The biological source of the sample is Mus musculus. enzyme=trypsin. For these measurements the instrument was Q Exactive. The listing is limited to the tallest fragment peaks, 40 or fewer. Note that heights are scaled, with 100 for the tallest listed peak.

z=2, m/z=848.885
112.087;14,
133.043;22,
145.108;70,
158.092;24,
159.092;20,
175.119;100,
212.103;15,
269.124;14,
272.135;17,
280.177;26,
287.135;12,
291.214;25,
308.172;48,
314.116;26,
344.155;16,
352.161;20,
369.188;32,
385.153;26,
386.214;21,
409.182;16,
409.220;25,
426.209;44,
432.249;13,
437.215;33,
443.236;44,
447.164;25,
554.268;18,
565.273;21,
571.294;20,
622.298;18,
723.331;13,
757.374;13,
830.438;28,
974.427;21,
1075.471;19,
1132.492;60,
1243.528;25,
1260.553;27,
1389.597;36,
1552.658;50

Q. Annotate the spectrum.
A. y1 +R = 175.119; y3 +PN = 386.214; y4 +G = 443.236; y5 +Q = 571.294; y6 +W = 757.374; y8 +GC(cam) = 974.427; y9 +T = 1075.471; y10 +G = 1132.492; y11 +Q = 1260.553; y12 +E = 1389.597; b1 +(itraq4)-Y = 308.172; b2 +E = 437.215; b3 +Q = 565.273; b4 +G = 622.298; y1-NH3 = 158.092; y2-NH3 = 272.135; y3-NH3 = 369.188; y4-NH3 = 426.209; y5-NH3 = 554.268; y11-NH3 = 1243.528; a1 = 280.177; a2 = 409.220; int. PN = 212.103; int. GPN = 269.124; int. QGT = 287.135; int. QGTG = 344.155; imm(R-NH3) = 112.087; imm(C(cam)) = 133.043; imm(W) = 159.092; intact tag = 145.108

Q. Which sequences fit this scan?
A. (itraq4)-YEQGTGC(cam)WQGPNR, 99%

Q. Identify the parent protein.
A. Glucosidase 2 subunit beta (Prkcsh, O08795), residues 458 to 470.

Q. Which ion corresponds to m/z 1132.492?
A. The peak at m/z 1132.492 comes from y10, that is, the last 10 residues (GTGCWQGPNR), charge 1+.